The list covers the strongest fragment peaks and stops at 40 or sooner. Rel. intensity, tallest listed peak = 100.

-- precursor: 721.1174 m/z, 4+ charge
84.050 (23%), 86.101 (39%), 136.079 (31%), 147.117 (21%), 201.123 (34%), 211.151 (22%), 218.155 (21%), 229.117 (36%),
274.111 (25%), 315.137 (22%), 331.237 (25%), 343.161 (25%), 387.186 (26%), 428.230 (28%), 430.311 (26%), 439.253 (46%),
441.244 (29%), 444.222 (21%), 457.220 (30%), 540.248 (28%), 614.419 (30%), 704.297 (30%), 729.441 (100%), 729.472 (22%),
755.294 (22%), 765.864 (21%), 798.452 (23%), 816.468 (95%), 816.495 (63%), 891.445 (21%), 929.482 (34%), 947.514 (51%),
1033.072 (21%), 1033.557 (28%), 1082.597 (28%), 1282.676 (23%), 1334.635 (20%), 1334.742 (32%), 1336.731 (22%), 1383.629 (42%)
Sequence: AAYSFYNVHTQTPLLDLMSDALVLAK
Match confidence: fairly confident
Formula: C132H205N31O39S; Cleavages seen: 8 of 25; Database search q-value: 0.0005; Protein's organism: Homo sapiens; Precursor neutral mass: 2880.440 Da
Assignments:
ion	m/z
y(2)-NH3	201.123
y(3)	331.237
internal-SDAL	387.186
internal-PLLD	439.253
b(5)	540.248
y(6)	614.419
y(7)	729.441
y(8)	816.495
y(9)	947.514
y(19) 2+	1033.072
b(12)	1383.629

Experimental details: In terms of species, the sample is from Homo sapiens. Conditions of this sample: strain: 201B7 induced pluripotent stem cell line (passage 32); material: cell lysate tryptic digest. For digestion, trypsin was used. Run on TripleTOF 5600.